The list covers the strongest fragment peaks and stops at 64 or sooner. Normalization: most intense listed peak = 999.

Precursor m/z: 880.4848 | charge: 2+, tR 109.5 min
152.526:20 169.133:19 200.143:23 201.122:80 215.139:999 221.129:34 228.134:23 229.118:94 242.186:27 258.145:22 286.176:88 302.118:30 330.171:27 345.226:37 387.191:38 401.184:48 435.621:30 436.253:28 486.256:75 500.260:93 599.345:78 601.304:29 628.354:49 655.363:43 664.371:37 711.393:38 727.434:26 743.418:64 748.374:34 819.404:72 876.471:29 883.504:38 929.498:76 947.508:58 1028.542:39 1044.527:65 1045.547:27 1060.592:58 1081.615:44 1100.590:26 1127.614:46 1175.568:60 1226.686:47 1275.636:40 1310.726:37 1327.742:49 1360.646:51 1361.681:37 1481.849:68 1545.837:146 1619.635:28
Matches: {"VETGVLKP(+15.99)GMVVTFAPV": "tentative", "VETGVLKPGM(+15.99)VVTFAPV": "tentative"}
Observed mass: 1758.955 Da
Annotation (first sequence): 201.122 is a2 | 215.139 is y2 | 229.118 is b2 | 242.186 is internal LK | 258.145 is internal TGV | 286.176 is y3 | 302.118 is internal P(+15.99)GM | 330.171 is b3 | 387.191 is b4 | 401.184 is internal P(+15.99)GMV | 486.256 is b5 | 599.345 is b6 | 601.304 is internal P(+15.99)GMVVT | 655.363 is b13-H2O++ | 664.371 is b13++ | 727.434 is b7 | 1028.542 is b10 | 1127.614 is b11 | 1226.686 is b12 | 1310.726 is b13-NH3 | 1327.742 is b13 | 1545.837 is b15

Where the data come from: Taxonomy: Homo sapiens. Proteins were proteolysed with trypsin. Mass spectrometer: Orbitrap Fusion Lumos.